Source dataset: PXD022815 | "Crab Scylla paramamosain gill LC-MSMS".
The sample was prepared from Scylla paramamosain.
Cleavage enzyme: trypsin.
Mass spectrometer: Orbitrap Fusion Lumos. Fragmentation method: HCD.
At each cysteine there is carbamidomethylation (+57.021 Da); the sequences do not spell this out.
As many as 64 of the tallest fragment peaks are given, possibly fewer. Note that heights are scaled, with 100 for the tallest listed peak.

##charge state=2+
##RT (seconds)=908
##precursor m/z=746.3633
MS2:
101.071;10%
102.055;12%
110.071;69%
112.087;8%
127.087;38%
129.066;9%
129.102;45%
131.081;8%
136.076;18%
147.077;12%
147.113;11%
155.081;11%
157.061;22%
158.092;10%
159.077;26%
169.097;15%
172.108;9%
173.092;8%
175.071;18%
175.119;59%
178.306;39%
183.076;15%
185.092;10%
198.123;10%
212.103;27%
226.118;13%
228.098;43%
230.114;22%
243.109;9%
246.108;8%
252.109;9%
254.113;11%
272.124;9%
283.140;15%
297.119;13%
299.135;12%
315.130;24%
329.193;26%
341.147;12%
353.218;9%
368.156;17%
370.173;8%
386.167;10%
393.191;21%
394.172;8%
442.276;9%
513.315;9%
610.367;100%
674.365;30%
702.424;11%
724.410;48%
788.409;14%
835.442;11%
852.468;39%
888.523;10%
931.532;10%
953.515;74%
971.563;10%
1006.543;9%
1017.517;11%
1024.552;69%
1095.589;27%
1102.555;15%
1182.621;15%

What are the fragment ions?
175.119: y1; 393.191: y3; 674.365: y6; 788.409: y7; 1017.517: y9; 175.071: b2; 246.108: b3; 158.092: y1-NH3; 329.193: y3-CH4SO; 442.276: y4-CH4SO; 513.315: y5-CH4SO; 610.367: y6-CH4SO; 724.410: y7-CH4SO; 852.468: y8-CH4SO; 953.515: y9-CH4SO; 1024.552: y10-CH4SO; 1095.589: y11-CH4SO; 1182.621: y12-CH4SO; 157.061: b2-H2O; 228.098: b3-H2O; 315.130: b4-H2O; 386.167: b5-H2O; 147.077: a2; 212.103: internal-ASA-H2O; 230.114: internal-ASA; 283.140: internal-NPA; 353.218: internal-PAIA; 101.071: Imm-Q; 112.087: Imm-R-NH3

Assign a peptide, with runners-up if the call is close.
#1 SSASAATQNPAIAM(ox)R (confidence 99%)

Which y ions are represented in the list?
y1, y3, y6, y7 and y9.

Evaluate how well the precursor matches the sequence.
Taking 746.3646 as the calculated m/z, the error equals -1.8 ppm.

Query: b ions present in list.
b2 and b3.